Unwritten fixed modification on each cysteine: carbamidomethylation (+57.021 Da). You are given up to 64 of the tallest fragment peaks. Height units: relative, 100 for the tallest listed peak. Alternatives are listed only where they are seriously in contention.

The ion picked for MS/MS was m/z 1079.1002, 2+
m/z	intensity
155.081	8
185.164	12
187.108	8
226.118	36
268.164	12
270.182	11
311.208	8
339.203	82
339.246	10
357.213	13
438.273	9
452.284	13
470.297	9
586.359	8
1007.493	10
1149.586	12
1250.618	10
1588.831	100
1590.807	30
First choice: VSVIGLPGALTAAEYEALGVAR (possible)
Neutral mass: 2156.186 Da
Ion assignments: 1588.831 = y16, 339.203 = int(LPGA), 226.118 = int(PGA), 357.213 = int(SVIG), 268.164 = b3-H2O, 1149.586 = y11, 270.182 = int(VIG), 1250.618 = y12, 438.273 = b5-H2O, 586.359 = y6, 187.108 = b2

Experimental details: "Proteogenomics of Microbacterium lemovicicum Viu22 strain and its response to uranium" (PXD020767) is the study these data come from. This one is from Microbacterium sp. LEw-1055. Experimental condition: strain: Viu22. Proteins were subjected to digestion with trypsin. MS instrument: Q Exactive HF.